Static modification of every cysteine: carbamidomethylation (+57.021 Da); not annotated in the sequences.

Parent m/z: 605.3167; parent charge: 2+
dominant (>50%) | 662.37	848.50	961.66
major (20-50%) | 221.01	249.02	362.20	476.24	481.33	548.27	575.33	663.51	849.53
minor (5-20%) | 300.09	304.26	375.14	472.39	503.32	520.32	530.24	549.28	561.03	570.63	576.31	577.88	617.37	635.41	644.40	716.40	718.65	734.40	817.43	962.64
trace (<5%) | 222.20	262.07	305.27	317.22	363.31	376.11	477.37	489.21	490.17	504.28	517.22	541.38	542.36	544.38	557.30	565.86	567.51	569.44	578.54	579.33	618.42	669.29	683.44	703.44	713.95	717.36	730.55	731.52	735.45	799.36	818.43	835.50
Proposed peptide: TFLWSVTAER
P(correct): 99%
Elemental formula: C56H84N14O16
Precursor error: -0.1 ppm
Explained intensity: 84%
Bond coverage: 7 of 9
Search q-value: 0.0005
Protein match: Alpha-2-macroglobulin like 1 (A2ML1, A0A8V0ZQ48)
Residues: 427-436
Taxon: Gallus gallus
Fragment ions: 662.37 (y6), 848.50 (y7), 961.66 (y8), 249.02 (b2), 221.01 (a2), 476.24 (y4), 362.20 (b3), 548.27 (b4), 849.53 (y7 M+1), 575.33 (y5), 663.51 (y6 M+1), 481.33 (y8^2), 375.14 (y3), 962.64 (y8 M+1), 734.40 (b6), 520.32 (a4), 472.39 (y8-18^2), 716.40 (b6-18), 549.28 (b4 M+1), 530.24 (b4-18), 817.43 (b7-18), 635.41 (b5), 617.37 (b5-18), 576.31 (y5 M+1), 304.26 (y2), 644.40 (y6-18), 818.43 (b7-18 M+1), 735.45 (b6 M+1), 477.37 (y4 M+1), 363.31 (b3 M+1), 835.50 (b7), 376.11 (y3 M+1), 618.42 (b5-18 M+1), 557.30 (y5-18), 717.36 (b6-18 M+1)

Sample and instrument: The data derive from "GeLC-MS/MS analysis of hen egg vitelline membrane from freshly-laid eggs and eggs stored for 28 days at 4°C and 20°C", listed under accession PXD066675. Derived from Gallus gallus. Sample details: strain: Lohmann Tradition laying hens; material: egg vitelline membrane; time: 28 days storage; treatment: storage at 20 °C. Digestion protease: trypsin. Acquired on LTQ Orbitrap Velos. Fragment m/z values are accurate only to about 0.5.